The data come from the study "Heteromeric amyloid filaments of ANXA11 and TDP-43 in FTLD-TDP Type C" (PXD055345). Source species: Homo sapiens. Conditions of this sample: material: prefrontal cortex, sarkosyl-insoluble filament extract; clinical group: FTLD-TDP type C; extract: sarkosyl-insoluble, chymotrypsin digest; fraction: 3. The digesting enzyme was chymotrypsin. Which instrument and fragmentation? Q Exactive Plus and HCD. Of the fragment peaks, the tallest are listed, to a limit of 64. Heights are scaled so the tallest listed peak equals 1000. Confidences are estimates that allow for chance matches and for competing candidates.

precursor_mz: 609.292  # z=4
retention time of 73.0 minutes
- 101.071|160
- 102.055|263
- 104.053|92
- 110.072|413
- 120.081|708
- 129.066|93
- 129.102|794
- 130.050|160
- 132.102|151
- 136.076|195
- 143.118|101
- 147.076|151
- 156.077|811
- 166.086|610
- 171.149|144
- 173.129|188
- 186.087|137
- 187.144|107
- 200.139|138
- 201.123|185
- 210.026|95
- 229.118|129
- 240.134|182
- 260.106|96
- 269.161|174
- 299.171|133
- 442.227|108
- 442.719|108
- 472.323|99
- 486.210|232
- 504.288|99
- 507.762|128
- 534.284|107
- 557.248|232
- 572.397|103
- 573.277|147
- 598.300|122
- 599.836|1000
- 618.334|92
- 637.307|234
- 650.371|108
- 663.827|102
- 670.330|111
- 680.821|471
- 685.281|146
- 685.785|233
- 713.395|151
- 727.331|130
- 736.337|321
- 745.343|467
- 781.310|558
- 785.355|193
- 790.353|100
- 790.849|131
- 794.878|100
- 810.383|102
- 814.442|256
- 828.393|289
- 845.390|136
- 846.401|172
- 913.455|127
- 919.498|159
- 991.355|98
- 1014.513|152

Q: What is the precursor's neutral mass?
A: Neutral mass: 2433.139 Da; formula: (m/z − 1.00728) × 4.

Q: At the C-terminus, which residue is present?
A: Residue: histidine (H).

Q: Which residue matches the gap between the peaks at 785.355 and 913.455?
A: The gap is 128.100, which matches lysine (K), residue mass 128.095.

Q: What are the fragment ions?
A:
mz,ion
156.08,y(1)
680.82,y(13)²⁺
745.34,b(6)
110.07,immonium H
736.34,y(14)-H2O²⁺
828.39,b(7)-H2O
102.06,a(1)
637.31,y(12)²⁺
486.21,y(4)
557.25,y(5)
785.36,y(7)
173.13,internal-TV-CO
201.12,internal-TV
240.13,b(2)-H2O
269.16,y(2)
846.40,b(7)
101.07,internal-GA-CO
1014.51,y(9)
573.28,y(10)²⁺
845.39,y(16)²⁺
727.33,b(6)-H2O
229.12,internal-VE
507.76,y(9)²⁺
913.46,y(8)
598.30,b(5)-H2O
670.33,y(6)
794.88,y(15)²⁺
260.11,internal-VC[Carbamidomethyl]
129.07,internal-GA
104.05,immonium M

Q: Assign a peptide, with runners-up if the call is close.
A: EKVC[Carbamidomethyl]VETVESGAMTKDLAGC[Carbamidomethyl]IH 0.99

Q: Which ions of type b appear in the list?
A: b6 and b7.

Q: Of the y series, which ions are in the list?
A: y1, y2, y4, y5, y6, y7, y8, y9, y10, y12, y13, y15 and y16.